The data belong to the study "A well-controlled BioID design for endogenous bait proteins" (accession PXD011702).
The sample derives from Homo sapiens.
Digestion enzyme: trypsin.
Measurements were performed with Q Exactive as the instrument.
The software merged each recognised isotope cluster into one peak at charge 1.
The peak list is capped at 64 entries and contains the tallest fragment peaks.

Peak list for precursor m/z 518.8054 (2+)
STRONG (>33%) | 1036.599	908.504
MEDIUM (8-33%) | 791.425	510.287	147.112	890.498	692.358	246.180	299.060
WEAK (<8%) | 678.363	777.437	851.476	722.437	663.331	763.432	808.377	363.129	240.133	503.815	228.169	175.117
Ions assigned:
y1 +K	147.112
y2 +V	246.180
y6	722.437
y7 +E	851.476
y8 +G	908.504
b6	692.358
b7 +V	791.425
b8 +V	890.498
y2-H2O	228.169
a7	763.432
p-NH3++	510.287
p	1036.599
First choice: KGEYTLVVK
How sure: 0.99
Modified residues: none
Share of listed intensity explained: 88%
Bonds covered: 6 of 8
Protein's organism: Homo sapiens
Measured neutral mass: 1035.596 Da
Peptide ends: one end was not made by the enzyme